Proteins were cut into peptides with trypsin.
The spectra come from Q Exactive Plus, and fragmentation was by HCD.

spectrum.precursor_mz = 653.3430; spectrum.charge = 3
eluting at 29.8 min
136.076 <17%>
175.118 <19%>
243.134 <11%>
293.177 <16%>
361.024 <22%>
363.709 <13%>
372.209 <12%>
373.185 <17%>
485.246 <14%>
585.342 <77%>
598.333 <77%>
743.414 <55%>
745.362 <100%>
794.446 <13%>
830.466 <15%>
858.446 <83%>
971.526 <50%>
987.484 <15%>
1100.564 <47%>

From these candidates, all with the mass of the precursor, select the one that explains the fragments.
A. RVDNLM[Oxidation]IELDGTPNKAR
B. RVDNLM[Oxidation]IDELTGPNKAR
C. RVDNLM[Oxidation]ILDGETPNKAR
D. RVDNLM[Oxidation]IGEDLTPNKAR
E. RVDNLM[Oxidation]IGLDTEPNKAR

A; RVDNLM[Oxidation]IELDGTPNKAR. Count the b and y ions that match: 13 for A, 11 for B, 11 for C, 9 for D and 9 for E.

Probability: 99%
Annotated peaks:
175.118,y1
243.134,internal IE
293.177,y5²⁺
372.209,y7²⁺
373.185,b6²⁺
485.246,b4
585.342,y5
598.333,b5
743.414,y7
745.362,b6
794.446,b7-CH4SO
858.446,b7
971.526,y9
987.484,b8
1100.564,b9